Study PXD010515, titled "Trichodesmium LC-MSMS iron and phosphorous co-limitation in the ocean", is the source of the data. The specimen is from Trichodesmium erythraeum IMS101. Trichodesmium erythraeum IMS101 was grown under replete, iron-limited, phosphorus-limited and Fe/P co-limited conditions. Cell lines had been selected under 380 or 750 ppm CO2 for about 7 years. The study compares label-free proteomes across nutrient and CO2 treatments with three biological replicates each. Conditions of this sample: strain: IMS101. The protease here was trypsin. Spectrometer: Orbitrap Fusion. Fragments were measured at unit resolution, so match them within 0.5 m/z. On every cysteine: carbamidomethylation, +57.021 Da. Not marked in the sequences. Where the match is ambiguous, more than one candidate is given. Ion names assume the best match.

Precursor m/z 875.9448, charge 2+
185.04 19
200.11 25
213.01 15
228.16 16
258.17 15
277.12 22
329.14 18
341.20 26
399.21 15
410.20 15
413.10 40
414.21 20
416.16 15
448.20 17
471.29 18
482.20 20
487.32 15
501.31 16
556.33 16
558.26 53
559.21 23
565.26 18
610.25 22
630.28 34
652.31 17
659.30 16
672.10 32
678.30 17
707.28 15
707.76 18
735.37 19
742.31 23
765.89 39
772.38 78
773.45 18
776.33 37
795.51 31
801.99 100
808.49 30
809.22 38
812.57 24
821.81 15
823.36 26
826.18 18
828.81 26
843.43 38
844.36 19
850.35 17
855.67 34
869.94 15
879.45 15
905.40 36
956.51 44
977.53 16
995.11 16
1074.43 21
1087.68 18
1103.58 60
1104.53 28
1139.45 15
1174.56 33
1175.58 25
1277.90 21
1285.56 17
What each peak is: 416.16 is y4 | 487.32 is y5 | 558.26 is y6 | 772.38 is y8 | 843.43 is y9 | 956.51 is y10 | 1103.58 is y11 | 1174.56 is y12 | 277.12 is b2 | 228.16 is y2-H2O | 341.20 is y3-H2O | 399.21 is y4-NH3 | 630.28 is b6-H2O | 773.45 is y8 iso1 | 844.36 is y9 iso1 | 1104.53 is y11 iso1 | 1175.58 is y12 iso1
Leading candidate: EM[Oxidation]ATQAFLAVDAAGLAR
P(correct): 99%
PTMs: oxidation on M2; Formula: C75H123N21O25S; Protein match: D-alanine--D-alanine ligase (ddl, Q10X06); Residues: 293-309; Protein's organism: Trichodesmium erythraeum